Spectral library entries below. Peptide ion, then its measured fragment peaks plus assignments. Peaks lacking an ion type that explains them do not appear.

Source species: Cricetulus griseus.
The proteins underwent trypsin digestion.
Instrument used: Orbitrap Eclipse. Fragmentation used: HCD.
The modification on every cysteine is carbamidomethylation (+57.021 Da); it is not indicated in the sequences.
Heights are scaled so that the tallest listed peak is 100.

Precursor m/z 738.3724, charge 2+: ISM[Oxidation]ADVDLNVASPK
peak_mz:171.113; I:9; ion:internal VA | peak_mz:173.128; I:20; ion:a2 | peak_mz:191.084; I:10; ion:internal M[Oxidation]A-CO | peak_mz:201.124; I:19; ion:b2
peak_mz:219.079; I:16; ion:internal M[Oxidation]A | peak_mz:228.135; I:8; ion:internal LN | peak_mz:235.075; I:28; ion:internal SM[Oxidation] | peak_mz:244.165; I:38; ion:y2
peak_mz:258.144; I:11; ion:internal VAS | peak_mz:306.111; I:16; ion:internal SM[Oxidation]A | peak_mz:330.147; I:11; ion:b3-H2O | peak_mz:331.197; I:34; ion:y3
peak_mz:334.107; I:14; ion:internal M[Oxidation]AD | peak_mz:348.159; I:15; ion:b3 | peak_mz:402.236; I:18; ion:y4 | peak_mz:419.193; I:7; ion:b4
peak_mz:421.138; I:13; ion:internal SM[Oxidation]AD | peak_mz:501.301; I:10; ion:y5 | peak_mz:534.224; I:15; ion:b5 | peak_mz:606.320; I:14; ion:y12-CH4SO++
peak_mz:615.341; I:21; ion:y6 | peak_mz:638.319; I:15; ion:y12++ | peak_mz:649.835; I:19; ion:y13-CH4SO++ | peak_mz:681.841; I:13; ion:y13++
peak_mz:682.338; I:14; ion:y13++ iso1 | peak_mz:706.378; I:17; ion:parent-CH4SO++ | peak_mz:728.431; I:18; ion:y7 | peak_mz:843.456; I:84; ion:y8
peak_mz:942.526; I:45; ion:y9 | peak_mz:1057.553; I:82; ion:y10 | peak_mz:1128.585; I:100; ion:y11 | peak_mz:1275.640; I:9; ion:y12
peak_mz:1362.667; I:10; ion:y13
Reliability: very strong, 99%

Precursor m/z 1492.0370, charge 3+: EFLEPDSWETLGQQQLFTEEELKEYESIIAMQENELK
peak_mz:372.191; I:59; ion:b3-H2O | peak_mz:390.202; I:64; ion:b3 | peak_mz:486.196; I:17; ion:internal PDSW | peak_mz:491.249; I:15; ion:a4
peak_mz:501.234; I:16; ion:b4-H2O | peak_mz:503.283; I:24; ion:y4 | peak_mz:519.243; I:34; ion:b4 | peak_mz:615.235; I:42; ion:internal PDSWE
peak_mz:632.326; I:23; ion:y5 | peak_mz:716.290; I:20; ion:internal PDSWET | peak_mz:760.380; I:36; ion:y6 | peak_mz:891.423; I:52; ion:y7
peak_mz:962.457; I:100; ion:y8 | peak_mz:1004.429; I:24; ion:b8 | peak_mz:1075.543; I:51; ion:y9 | peak_mz:1188.631; I:15; ion:y10
peak_mz:1213.586; I:16; ion:y20++ | peak_mz:1275.660; I:41; ion:y11 | peak_mz:1287.130; I:14; ion:y21++ | peak_mz:1287.633; I:27; ion:y21++ iso1
peak_mz:1404.684; I:29; ion:y12 | peak_mz:1407.685; I:17; ion:y23++ | peak_mz:1564.249; I:33; ion:y26++ | peak_mz:1567.749; I:28; ion:y13
peak_mz:1696.804; I:27; ion:y14
Reliability: very strong, 99%

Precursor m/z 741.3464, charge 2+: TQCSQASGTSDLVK
peak_mz:202.119; I:7; ion:a2 | peak_mz:212.104; I:10; ion:b2-H2O | peak_mz:230.113; I:94; ion:b2 | peak_mz:246.182; I:11; ion:y2
peak_mz:359.264; I:12; ion:y3 | peak_mz:362.151; I:6; ion:a3 | peak_mz:376.130; I:15; ion:internal QCS | peak_mz:390.143; I:19; ion:b3
peak_mz:474.292; I:6; ion:y4 | peak_mz:561.328; I:7; ion:y5 | peak_mz:626.800; I:10; ion:y12++ | peak_mz:681.812; I:7; ion:y13-H2O++
peak_mz:719.394; I:35; ion:y7 | peak_mz:806.421; I:57; ion:y8 | peak_mz:877.461; I:70; ion:y9 | peak_mz:988.500; I:15; ion:y10-NH3
peak_mz:1005.521; I:24; ion:y10 | peak_mz:1092.547; I:53; ion:y11 | peak_mz:1234.569; I:8; ion:y12-H2O | peak_mz:1235.559; I:12; ion:y12-NH3
peak_mz:1252.580; I:100; ion:y12
Reliability: very strong, 99%